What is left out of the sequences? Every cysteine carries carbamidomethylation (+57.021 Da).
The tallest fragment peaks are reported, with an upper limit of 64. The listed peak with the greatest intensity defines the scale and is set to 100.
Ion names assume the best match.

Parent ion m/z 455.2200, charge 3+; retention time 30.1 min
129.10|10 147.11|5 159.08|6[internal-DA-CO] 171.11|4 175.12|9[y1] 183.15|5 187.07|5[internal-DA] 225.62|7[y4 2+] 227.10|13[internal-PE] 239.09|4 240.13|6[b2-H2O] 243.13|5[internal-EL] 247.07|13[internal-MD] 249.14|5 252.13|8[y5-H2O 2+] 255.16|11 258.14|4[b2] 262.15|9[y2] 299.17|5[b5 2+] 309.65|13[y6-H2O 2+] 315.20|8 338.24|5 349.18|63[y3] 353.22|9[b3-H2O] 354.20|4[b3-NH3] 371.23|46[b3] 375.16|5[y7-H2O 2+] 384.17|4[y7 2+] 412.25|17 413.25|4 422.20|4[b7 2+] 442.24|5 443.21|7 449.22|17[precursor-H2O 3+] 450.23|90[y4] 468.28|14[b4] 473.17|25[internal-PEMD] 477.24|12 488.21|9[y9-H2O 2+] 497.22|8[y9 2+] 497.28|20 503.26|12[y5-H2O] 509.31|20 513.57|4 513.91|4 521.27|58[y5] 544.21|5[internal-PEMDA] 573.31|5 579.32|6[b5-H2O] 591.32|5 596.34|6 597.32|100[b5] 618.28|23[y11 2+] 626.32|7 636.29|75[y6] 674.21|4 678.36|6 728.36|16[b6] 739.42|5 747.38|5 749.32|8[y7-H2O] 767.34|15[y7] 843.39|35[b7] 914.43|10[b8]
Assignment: KELPEMDATSSR (confidence 99%)
Modifications: none | Bond coverage: 11 of 11 | From protein: C-Jun-amino-terminal kinase-interacting protein 3 (MAPK8IP3, Q9UPT6) | Location: 761-772 | Taxon: Homo sapiens | Measured neutral mass: 1362.638 Da | Residues whose order the peaks leave open: none

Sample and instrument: organism=Homo sapiens. Which fragmentation method? HCD.